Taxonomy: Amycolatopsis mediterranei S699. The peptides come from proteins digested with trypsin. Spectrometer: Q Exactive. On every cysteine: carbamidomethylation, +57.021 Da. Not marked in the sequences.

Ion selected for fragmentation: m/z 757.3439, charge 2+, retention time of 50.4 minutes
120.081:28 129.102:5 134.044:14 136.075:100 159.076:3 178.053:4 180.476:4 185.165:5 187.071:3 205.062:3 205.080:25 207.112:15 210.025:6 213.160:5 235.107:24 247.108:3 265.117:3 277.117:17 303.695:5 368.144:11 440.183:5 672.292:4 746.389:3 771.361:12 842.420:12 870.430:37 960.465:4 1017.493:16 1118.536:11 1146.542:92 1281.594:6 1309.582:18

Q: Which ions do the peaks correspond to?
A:
- 134.044: y1 +D
- 205.080: y2 +A
- 368.144: y3 +Y
- 187.071: b2 +AD
- 672.292: b6
- 771.361: b7 +V
- 870.430: b8 +V
- 1017.493: b9 +F
- 1146.542: b10 +E
- 159.076: a2
- 1118.536: a10
- 207.112: YA-CO internal
- 235.107: YA internal
- 277.117: FE internal
- 440.183: FEY internal
- 120.081: imm. F
- 136.075: imm. Y

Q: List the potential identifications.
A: ADVDDRVVFEYAD [99%]